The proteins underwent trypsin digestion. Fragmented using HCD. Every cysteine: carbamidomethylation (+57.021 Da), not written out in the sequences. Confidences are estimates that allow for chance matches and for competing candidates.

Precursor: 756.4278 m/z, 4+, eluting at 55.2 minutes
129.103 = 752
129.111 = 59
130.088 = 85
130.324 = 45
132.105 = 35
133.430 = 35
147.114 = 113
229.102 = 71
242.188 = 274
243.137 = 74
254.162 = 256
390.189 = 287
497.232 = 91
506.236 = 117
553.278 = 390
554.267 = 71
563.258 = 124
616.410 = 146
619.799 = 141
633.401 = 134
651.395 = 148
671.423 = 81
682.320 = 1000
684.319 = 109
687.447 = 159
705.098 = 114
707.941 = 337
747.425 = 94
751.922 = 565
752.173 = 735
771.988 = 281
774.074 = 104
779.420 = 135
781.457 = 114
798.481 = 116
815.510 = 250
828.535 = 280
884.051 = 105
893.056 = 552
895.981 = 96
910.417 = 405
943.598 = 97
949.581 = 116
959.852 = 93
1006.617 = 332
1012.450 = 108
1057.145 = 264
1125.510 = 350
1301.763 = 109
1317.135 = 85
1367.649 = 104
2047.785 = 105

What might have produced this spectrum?
  RPSPDEPMTNLELKISASLKQALDKLK [very strong]

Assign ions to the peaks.
129.103 y1-18, 129.111 a1, 130.088 y1-17, 147.114 y1, 229.102 int. PM, 242.188 y2-18, 243.137 int. LE, 254.162 b2, 390.189 b7^2, 497.232 b9-18^2, 506.236 b9^2, 553.278 b5, 563.258 b10^2, 616.410 y5, 619.799 b11^2, 633.401 y17^3, 651.395 y12^2, 671.423 y18^3, 682.320 b6, 684.319 b12^2, 687.447 y6, 705.098 y19^3, 707.941 y13^2, 751.922 p-18^4, 752.173 p-17^4, 771.988 y14^2, 779.420 b21^3, 798.481 y7-17, 815.510 y7, 828.535 y15^2, 884.051 y16-18^2, 893.056 y16^2, 895.981 b16-18^2, 910.417 b8, 943.598 y8, 949.581 y17^2, 1006.617 y18^2, 1057.145 y19^2, 1125.510 b10, 1367.649 b12

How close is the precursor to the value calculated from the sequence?
We calculate m/z 756.4206, so the error is +9.5 ppm.